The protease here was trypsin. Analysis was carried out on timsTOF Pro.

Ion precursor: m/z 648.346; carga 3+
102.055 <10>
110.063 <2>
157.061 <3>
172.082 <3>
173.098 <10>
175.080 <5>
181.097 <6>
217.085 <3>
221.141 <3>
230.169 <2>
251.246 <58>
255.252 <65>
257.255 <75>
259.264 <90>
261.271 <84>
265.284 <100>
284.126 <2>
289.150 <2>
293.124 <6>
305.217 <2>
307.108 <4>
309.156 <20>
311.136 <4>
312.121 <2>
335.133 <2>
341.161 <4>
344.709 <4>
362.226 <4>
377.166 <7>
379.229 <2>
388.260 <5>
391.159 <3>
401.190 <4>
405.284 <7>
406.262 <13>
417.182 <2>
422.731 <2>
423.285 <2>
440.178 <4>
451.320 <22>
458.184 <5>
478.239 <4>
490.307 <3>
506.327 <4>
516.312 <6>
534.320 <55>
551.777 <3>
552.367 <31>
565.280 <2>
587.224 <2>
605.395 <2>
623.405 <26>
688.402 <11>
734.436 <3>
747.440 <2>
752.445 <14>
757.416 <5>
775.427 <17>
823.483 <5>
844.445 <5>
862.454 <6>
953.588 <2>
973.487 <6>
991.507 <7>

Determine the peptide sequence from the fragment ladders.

For precursor m/z 648.346 and charge 3+: neutral mass 1942.016 Da.

y ladder from the C-terminus, baseline water + proton = 19.018:
y1 451.320: +432.302 = K(+304.21)
y2 552.367: +101.047 = T
y3 623.405: +71.038 = A
y4 752.445: +129.040 = E
y5 823.483: +71.038 = A
From: last y ion; to: whole peptide (MH+); difference: 1119.54 = residues left unassigned

In the b series, reading runs from the N-terminus and begins at a proton (1.007):
b1 406.262: +405.255 = T with the terminal +304.21
b2 534.320: +128.058 = Q
b? 775.427: +241.107 = residues left unassigned
b? 862.454: +87.027 = S
b? 991.507: +129.053 = E

The complement of y 823.483 lies 129.04 from b 991.507: E

Combined: (tmtpro)-TQ<gap 241.107>SEEAEATK(tmtpro). These steps give only the mass of each gap.

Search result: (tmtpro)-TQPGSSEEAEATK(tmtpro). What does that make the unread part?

241.107: PGS, 241.106 by calculation
The whole peptide comes to 1942.014 Da, against 1942.016 measured.

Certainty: near certain
Matched peaks: 451.320 = y1+, 552.367 = y2+, 623.405 = y3+, 752.445 = y4+, 823.483 = y5+, 406.262 = b1+, 534.320 = b2+, 775.427 = b5+, 862.454 = b6+, 991.507 = b7+, 605.395 = y3-H2O+, 734.436 = y4-H2O+, 516.312 = b2-H2O+, 757.416 = b5-H2O+, 844.445 = b6-H2O+, 973.487 = b7-H2O+, 506.327 = a2+, 102.055 = Imm-E, 305.217 = tag ion